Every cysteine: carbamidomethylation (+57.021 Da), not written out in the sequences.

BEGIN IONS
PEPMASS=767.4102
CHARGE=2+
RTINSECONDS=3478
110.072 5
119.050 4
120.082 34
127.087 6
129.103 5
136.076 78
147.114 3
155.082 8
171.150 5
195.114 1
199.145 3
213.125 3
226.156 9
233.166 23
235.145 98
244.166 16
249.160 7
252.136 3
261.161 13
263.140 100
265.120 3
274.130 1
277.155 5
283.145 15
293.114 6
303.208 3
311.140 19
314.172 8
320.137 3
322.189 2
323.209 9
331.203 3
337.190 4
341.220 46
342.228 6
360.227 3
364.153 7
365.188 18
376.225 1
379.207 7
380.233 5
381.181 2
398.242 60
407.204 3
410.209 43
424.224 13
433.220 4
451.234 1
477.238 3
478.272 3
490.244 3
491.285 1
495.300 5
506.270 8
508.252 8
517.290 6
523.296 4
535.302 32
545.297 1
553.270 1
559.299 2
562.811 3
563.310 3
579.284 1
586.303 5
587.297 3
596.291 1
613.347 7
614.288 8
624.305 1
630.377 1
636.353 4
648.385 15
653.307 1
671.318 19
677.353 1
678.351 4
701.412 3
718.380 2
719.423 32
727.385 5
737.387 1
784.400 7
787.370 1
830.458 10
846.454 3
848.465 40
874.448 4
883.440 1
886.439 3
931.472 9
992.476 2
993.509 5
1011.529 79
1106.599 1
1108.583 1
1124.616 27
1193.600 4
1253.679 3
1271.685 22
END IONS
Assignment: VYFLYEALHGPPK
Estimated confidence: 0.99
Alternatives: none
Mods: none; Chemical formula: C76H108N16O18; Monoisotopic mass: 1532.8028 Da; Mass error: +2.0 ppm; Source protein: Adenylosuccinate synthetase isozyme 2 (ADSS2, P30520); Position in protein: 235-247; Stretches of unproven order: V1-Y2
Annotation: 110.072 -> H immonium, 120.082 -> F immonium, 127.087 -> internal GP-28, 129.103 -> y1-18, 136.076 -> Y immonium, 147.114 -> y1, 155.082 -> internal GP, 195.114 -> internal PP, 226.156 -> y2-18, 233.166 -> internal FL-28, 235.145 -> a2, 244.166 -> y2, 249.160 -> internal LY-28, 252.136 -> internal GPP, 261.161 -> internal FL, 263.140 -> b2, 265.120 -> internal YE-28, 277.155 -> internal LY, 283.145 -> internal YF-28, 293.114 -> internal YE, 311.140 -> internal YF, 314.172 -> internal EAL, 322.189 -> internal ALH, 323.209 -> y3-18, 341.220 -> y3, 364.153 -> internal YEA, 380.233 -> y4-18, 398.242 -> y4, 410.209 -> b3, 424.224 -> internal YFL, 451.234 -> internal EALH, 477.238 -> internal LYEA, 495.300 -> a4, 506.270 -> y9^2+, 523.296 -> b4, 535.302 -> y5, 553.270 -> internal FLYE, 562.811 -> y10^2+, 563.310 -> y10^2+ iso1, 648.385 -> y6, 719.423 -> y7, 830.458 -> y8-18, 848.465 -> y8, 886.439 -> b7, 1011.529 -> y9, 1106.599 -> y10-18, 1124.616 -> y10, 1193.600 -> b10, 1253.679 -> y11-18, 1271.685 -> y11

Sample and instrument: This sample is of Homo sapiens origin. For these spectra the fragmentation method was HCD.